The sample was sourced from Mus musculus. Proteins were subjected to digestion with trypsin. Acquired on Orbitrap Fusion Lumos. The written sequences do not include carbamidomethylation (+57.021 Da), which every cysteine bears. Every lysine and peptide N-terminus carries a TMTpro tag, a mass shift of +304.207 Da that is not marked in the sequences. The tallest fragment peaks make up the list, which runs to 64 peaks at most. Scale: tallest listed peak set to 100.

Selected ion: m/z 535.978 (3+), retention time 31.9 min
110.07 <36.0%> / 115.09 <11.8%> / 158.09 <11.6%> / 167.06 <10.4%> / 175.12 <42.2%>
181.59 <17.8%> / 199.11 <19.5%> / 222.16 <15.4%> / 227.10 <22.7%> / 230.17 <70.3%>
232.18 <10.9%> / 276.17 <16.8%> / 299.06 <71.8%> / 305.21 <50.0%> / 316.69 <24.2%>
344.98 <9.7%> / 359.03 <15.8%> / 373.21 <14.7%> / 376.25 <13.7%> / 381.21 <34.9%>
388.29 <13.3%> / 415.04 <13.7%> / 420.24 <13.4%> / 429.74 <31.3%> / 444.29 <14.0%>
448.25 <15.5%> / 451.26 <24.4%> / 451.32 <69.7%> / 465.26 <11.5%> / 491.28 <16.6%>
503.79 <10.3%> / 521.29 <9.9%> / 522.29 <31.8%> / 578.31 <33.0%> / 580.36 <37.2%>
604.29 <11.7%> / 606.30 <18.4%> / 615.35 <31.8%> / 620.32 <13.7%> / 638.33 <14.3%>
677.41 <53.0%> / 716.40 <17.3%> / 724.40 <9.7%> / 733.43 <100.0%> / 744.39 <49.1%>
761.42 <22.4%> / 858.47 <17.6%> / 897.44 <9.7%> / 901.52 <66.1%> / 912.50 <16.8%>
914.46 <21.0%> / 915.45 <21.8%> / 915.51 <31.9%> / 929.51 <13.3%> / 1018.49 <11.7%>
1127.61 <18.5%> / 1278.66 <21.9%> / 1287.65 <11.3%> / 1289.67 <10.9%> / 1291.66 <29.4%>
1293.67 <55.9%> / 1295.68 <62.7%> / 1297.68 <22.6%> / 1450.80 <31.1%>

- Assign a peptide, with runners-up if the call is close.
  RGNEPAPEK (confidence 99%)

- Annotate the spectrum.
  intact tag: 305.21
b3++: 316.69
b4++: 381.21
b5++: 429.74
y1+: 451.32
b6++: 465.26
b8++: 578.31
y2+: 580.36
b3-NH3+: 615.35
y3+: 677.41
a4+: 733.43
b4-NH3+: 744.39
b4+: 761.42
b5+: 858.47
a6+: 901.52
b6+: 929.51